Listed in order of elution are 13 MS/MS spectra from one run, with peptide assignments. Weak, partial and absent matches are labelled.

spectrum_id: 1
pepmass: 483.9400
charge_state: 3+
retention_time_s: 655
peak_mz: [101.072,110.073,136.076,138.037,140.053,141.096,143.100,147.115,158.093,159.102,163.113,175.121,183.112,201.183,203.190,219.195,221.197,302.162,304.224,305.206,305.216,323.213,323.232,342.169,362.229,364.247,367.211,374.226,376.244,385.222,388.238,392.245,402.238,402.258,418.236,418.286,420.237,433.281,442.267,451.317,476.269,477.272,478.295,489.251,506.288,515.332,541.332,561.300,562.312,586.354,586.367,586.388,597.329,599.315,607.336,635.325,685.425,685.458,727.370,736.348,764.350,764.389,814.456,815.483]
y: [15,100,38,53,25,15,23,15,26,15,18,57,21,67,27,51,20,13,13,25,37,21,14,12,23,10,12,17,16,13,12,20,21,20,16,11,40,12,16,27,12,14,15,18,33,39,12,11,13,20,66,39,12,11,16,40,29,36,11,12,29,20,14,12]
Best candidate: [iTRAQ8plex]-SNEEVAIQVR with an M+1 precursor
Confidence: probable, 90%
Bond coverage: 8 of 9
Residues whose order the peaks leave open: Q8-V9
Interpreted peaks:
ion	m/z
y1+	175.121
y3+	402.238
y4+	515.332
y5+	586.367
y6+	685.425
b1+	392.245
b2+	506.288
b3+	635.325
y1-NH3+	158.093
y3-NH3+	385.222
a1+	364.247
a2+	478.295
a3+	607.336
immonium Q	101.072
whole tag	305.216

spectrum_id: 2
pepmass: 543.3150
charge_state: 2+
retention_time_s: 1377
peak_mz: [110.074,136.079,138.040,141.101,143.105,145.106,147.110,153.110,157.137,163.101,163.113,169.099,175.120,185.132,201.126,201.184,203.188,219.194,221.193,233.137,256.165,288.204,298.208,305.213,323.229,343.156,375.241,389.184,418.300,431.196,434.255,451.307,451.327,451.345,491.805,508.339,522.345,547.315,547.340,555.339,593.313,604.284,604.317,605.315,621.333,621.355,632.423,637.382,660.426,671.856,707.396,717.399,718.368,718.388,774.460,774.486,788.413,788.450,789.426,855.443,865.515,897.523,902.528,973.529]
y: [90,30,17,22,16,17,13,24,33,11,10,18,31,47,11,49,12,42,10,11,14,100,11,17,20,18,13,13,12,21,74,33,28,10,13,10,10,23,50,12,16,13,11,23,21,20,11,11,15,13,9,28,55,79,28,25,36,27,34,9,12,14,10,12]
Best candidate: LAIAINDLSR
Confidence: uncertain, 50%
Not ruled out: something unlisted (uncertain, 50%)
Interpreted peaks:
ion	m/z
y1+	175.120
y3+	375.241
y5+	604.317
y6+	717.399
y7+	788.413
b2+	185.132
b3+	298.208
a2+	157.137

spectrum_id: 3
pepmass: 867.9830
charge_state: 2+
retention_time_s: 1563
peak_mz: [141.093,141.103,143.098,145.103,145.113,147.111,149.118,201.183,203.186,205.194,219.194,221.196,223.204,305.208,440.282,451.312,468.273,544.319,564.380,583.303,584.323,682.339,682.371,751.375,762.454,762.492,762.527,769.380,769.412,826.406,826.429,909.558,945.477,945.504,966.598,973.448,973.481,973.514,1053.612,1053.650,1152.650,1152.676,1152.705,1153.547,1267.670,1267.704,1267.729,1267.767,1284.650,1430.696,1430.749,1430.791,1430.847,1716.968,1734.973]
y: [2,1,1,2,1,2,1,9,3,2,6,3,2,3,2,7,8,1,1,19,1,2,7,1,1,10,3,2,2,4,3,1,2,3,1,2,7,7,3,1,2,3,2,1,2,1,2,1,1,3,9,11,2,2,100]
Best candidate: [iTRAQ8plex]-YN[Deamidated]FNGGVNIK[iTRAQ8plex]
Confidence: outside chance, 15%
Not ruled out: [iTRAQ8plex]-YDTSTVLEAK[iTRAQ8plex] (outside chance, 10%); something unlisted (favoured, 75%)
The evidence is split between these peptides.
Interpreted peaks (first sequence):
ion	m/z
y1+	451.312
y8+	1152.676
y9+	1267.704
b1+	468.273
b2+	583.303
b9+	1284.650
b4-H2O+	826.406
b8-H2O+	1153.547
a1+	440.282

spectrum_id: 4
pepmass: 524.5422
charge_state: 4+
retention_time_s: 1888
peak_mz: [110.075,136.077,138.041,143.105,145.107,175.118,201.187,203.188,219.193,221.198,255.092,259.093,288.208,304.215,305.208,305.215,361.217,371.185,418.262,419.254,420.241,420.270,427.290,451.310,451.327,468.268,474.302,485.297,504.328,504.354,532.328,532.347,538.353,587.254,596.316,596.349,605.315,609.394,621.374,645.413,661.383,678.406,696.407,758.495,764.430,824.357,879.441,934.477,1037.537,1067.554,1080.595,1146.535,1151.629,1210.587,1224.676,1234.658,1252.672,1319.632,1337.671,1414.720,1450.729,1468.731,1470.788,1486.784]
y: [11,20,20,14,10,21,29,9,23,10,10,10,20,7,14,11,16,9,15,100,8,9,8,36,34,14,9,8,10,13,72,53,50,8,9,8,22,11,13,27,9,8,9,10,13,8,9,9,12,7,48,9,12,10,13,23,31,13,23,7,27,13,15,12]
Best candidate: [iTRAQ8plex]-NLILQGDATFSASK[iTRAQ8plex] and a sodium ion in place of a proton (+21.982 Da), position not fixed by the fragments
Confidence: probable, 90%
Interpreted peaks:
ion	m/z
y1+	451.310
y2+	538.353
y3+	609.394
y4+	696.407
y9++	605.315
y10+	1337.671
y11+	1450.729
b1+	419.254
b2+	532.347
b3+	645.413
b4+	758.495
b7+	1080.595
b8+	1151.629
b9+	1252.672
b11+	1486.784
y4-H2O+	678.406
y10-H2O+	1319.632
b9-H2O+	1234.658
a2+	504.354
a9+	1224.676

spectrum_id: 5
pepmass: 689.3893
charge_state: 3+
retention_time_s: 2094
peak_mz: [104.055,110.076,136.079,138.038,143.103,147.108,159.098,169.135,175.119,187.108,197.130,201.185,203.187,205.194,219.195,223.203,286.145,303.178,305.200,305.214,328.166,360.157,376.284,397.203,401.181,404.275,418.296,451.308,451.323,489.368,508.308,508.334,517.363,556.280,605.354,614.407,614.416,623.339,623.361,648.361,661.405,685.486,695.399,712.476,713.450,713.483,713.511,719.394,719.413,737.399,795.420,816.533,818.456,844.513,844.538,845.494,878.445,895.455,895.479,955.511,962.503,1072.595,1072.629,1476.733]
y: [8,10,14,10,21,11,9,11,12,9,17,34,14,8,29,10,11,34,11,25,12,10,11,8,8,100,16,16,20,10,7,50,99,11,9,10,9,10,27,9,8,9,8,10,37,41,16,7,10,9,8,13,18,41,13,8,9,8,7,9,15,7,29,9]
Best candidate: [iTRAQ8plex]-VLPVMIDVGTNN[Deamidated]GK[iTRAQ8plex]
Confidence: secure, 99%
Bond coverage: 11 of 13
Residues whose order the peaks leave open: I6-D7, G9-T10
Interpreted peaks:
ion	m/z
y1+	451.323
y2+	508.334
y3+	623.361
y4+	737.399
y6+	895.479
b1+	404.275
b2+	517.363
b3+	614.416
b4+	713.483
b5+	844.538
b7+	1072.629
y3-H2O+	605.354
y4-H2O+	719.394
y6-NH3+	878.445
a1+	376.284
a2+	489.368
a4+	685.486
a5+	816.533
int. PVM	328.166
int. MID	360.157
int. PVMID	556.280
immonium M	104.055

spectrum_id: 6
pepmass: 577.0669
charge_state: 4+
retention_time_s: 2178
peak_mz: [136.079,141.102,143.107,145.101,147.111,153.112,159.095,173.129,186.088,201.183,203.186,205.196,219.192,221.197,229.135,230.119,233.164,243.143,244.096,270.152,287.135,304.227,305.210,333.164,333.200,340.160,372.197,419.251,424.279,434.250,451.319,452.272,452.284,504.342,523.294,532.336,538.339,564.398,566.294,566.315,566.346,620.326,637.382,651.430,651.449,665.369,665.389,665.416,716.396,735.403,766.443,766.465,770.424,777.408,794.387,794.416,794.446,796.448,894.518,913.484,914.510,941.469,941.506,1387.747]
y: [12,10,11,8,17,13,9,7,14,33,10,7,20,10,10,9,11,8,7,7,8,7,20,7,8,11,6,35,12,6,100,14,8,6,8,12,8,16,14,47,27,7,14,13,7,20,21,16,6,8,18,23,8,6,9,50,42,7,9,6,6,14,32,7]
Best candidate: [iTRAQ8plex]-FNVEFIAGGATQN[Deamidated]SIK[iTRAQ8plex]
Confidence: secure, 98%
Bond coverage: 10 of 15
Residues whose order the peaks leave open: I6-T11
Interpreted peaks:
ion	m/z
y1+	451.319
y2+	564.398
y3+	651.430
y4+	766.465
y5+	894.518
b1+	452.284
b2+	566.315
b3+	665.389
b4+	794.446
b5+	941.506
b4-NH3+	777.408
a1+	424.279
a2+	538.339
a4+	766.443
int. AGG	186.088
int. GGAT	287.135
whole tag	305.210

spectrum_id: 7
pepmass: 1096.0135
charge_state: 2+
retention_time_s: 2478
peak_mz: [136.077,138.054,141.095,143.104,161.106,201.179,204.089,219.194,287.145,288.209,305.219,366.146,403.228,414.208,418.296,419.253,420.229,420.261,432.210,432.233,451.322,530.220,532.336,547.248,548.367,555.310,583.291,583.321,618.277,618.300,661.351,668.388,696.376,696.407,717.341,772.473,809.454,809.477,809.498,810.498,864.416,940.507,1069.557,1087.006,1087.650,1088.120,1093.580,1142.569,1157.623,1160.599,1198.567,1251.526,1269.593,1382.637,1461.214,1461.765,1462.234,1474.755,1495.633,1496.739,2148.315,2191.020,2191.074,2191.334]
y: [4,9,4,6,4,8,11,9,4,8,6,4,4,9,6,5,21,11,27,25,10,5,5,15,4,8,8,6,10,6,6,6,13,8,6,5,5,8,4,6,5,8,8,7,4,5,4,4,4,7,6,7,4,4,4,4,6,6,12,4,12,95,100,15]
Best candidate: [iTRAQ8plex]-DYLLMEEEFVAN[Deamidated]QER
Confidence: secure, 99%
Bond coverage: 12 of 14
Residues whose order the peaks leave open: Q13-R15
Interpreted peaks:
ion	m/z
y3+	432.210
y4+	547.248
y5+	618.277
y6+	717.341
y7+	864.416
y10+	1251.526
b1+	420.229
b2+	583.291
b3+	696.376
b4+	809.477
b5+	940.507
b6+	1069.557
b7+	1198.567
y3-H2O+	414.208
y4-NH3+	530.220
a2+	555.310
a3+	668.388
parent-H2O++	1087.006
immonium Y	136.077

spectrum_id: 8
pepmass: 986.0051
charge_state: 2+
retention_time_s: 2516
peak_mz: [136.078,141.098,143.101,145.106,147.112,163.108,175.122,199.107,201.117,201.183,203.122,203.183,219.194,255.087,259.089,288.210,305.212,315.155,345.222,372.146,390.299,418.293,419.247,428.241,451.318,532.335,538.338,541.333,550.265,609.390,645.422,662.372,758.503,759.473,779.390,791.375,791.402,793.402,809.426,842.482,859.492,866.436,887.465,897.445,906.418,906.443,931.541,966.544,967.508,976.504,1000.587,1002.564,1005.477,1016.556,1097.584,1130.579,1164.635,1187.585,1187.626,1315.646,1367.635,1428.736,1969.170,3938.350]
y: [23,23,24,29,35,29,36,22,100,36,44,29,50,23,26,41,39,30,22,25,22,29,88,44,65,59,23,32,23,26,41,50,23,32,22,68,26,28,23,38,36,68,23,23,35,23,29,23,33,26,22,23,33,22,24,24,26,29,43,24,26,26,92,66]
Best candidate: [iTRAQ8plex]-IWSQFVN[Deamidated]ESTEGLR
Confidence: favoured, 80%
Not ruled out: something unlisted (outside chance, 20%)
Interpreted peaks:
ion	m/z
y1+	175.122
y3+	345.222
y7+	791.402
y8+	906.418
y9+	1005.477
y12+	1367.635
b1+	418.293
b5+	966.544
a1+	390.299
whole tag	305.212

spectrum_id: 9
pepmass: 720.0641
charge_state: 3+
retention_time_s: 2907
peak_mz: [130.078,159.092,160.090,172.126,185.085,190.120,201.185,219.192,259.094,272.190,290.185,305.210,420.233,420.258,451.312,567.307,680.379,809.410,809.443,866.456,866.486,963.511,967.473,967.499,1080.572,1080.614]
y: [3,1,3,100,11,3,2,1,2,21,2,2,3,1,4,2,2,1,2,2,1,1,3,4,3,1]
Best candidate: [iTRAQ8plex]-N[Deamidated]FLETGLIVGGWDK[iTRAQ8plex]
Confidence: probable, 90%
Bond coverage: 9 of 13
Residues whose order the peaks leave open: T5-G6, I8-V9, G11-D13
Interpreted peaks:
ion	m/z
y1+	451.312
y4+	809.443
y5+	866.456
b1+	420.233
b2+	567.307
b3+	680.379
b4+	809.410
b6+	967.499
b7+	1080.572
immonium W	159.092
whole tag	305.210

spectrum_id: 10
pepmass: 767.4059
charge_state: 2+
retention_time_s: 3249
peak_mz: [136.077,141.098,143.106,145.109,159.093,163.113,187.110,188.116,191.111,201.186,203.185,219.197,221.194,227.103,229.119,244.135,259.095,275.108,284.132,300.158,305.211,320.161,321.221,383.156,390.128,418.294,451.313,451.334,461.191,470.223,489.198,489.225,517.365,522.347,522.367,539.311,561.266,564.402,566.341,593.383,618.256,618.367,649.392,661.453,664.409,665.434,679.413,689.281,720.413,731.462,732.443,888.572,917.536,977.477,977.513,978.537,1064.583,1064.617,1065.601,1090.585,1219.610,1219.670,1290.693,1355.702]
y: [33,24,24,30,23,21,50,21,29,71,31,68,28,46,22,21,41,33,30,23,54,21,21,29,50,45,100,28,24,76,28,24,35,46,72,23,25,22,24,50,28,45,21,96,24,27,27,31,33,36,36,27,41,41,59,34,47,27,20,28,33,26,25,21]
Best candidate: [iTRAQ8plex]-EIALWFPEGPA
Confidence: favoured, 75%
Not ruled out: something unlisted (outside chance, 25%)
Interpreted peaks:
ion	m/z
y2+	187.110
y5+	470.223
b3+	618.367
b4+	731.462
b5+	917.536
b6+	1064.617
b8+	1290.693
immonium W	159.093
whole tag	305.211

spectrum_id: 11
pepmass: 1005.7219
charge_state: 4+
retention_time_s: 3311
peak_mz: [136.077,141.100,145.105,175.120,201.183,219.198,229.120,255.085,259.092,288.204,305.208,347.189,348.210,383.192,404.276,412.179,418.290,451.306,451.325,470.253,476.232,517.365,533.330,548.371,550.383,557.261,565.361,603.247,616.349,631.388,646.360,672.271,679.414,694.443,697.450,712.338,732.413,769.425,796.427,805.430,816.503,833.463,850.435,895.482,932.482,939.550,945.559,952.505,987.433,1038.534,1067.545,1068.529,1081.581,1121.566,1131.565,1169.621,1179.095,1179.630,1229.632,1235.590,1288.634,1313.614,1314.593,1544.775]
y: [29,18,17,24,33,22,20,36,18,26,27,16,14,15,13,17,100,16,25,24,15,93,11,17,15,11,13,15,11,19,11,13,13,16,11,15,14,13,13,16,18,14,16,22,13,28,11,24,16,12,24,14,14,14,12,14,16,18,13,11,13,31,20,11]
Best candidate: [iTRAQ8plex]-IVPTTEQDGSSTEWIMHEFTIDMN[Deamidated]GYTLTEIR
Confidence: probable, 90%
Bond coverage: 12 of 31
Residues whose order the peaks leave open: P3-T5, Q7-I21, D22-M23, L28-E30
Interpreted peaks:
ion	m/z
y1+	175.120
y2+	288.204
y5+	631.388
y6+	732.413
y7+	895.482
y8+	952.505
y9+	1067.545
y11+	1313.614
b1+	418.290
b2+	517.365
b5+	816.503
b6+	945.559
b4-H2O+	697.450
b20-H2O++	1288.634
int. PTTEQ	557.261
immonium Y	136.077

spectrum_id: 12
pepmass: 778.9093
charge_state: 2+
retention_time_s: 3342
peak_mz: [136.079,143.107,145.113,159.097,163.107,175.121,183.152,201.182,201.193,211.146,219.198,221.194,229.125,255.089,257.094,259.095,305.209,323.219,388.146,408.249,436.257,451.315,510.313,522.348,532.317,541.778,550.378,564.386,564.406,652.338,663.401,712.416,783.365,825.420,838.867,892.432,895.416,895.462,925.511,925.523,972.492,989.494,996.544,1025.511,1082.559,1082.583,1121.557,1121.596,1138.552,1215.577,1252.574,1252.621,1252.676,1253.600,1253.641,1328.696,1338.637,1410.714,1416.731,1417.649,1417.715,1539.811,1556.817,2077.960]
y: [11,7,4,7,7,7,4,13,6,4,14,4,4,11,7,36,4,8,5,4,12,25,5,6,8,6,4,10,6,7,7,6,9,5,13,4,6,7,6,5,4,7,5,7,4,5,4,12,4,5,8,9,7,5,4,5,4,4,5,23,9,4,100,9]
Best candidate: [iTRAQ8plex]-MTN[Deamidated]MLEILMR
Confidence: outside chance, 35%
Not ruled out: something unlisted (favoured, 65%)
Interpreted peaks:
ion	m/z
y1+	175.121
y4+	532.317
y9+	1121.557
b1+	436.257
b3+	652.338
b4+	783.365
b6+	1025.511

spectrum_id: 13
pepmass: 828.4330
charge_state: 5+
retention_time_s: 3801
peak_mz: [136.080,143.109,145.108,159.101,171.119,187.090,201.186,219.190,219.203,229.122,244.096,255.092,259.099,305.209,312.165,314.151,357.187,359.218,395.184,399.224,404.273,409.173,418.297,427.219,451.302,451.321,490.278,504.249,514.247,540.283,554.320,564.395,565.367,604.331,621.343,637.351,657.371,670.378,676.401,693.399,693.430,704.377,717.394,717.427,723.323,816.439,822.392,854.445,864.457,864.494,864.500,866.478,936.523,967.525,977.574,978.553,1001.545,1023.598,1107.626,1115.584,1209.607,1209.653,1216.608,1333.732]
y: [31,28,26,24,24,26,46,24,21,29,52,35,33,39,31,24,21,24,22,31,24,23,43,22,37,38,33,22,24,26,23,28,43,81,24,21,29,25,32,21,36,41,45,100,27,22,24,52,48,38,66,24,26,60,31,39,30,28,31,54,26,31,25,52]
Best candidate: [iTRAQ8plex]-GQNIFIENLSLDGALIIDAVDNAEVN[Deamidated]ASGSVQNK[iTRAQ8plex]
Confidence: uncertain, 55%
Not ruled out: [iTRAQ8plex]-GQNIFIENLSLDGALIIDAVDNAEVNASGSVQNK[iTRAQ8plex] with an M+1 precursor (outside chance, 20%); [iTRAQ8plex]-GQNIFIENLSLDGALIIDAVDN[Deamidated]AEVNASGSVQNK[iTRAQ8plex] (outside chance, 10%); something unlisted (outside chance, 15%)
The 1 Da shift has two readings: isotope or deamidation.
Interpreted peaks (first sequence):
ion	m/z
y1+	451.321
y2+	565.367
y3+	693.430
y6+	936.523
y7+	1023.598
y9+	1209.653
b3+	604.331
b4+	717.427
b5+	864.494
b6+	977.574
b9+	1333.732
y3-NH3+	676.401
int. DGA	244.096
int. IDAV	399.224
int. FIEN	504.249

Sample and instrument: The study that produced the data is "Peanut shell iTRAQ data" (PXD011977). Sample organism: Arachis hypogaea. Sample conditions: run type: fraction series; material: shell; extract: high-pH reversed-phase peptide fraction; itraq channels: mixed treatment conditions. The digesting enzyme was trypsin. The measurements were made on TripleTOF 5600.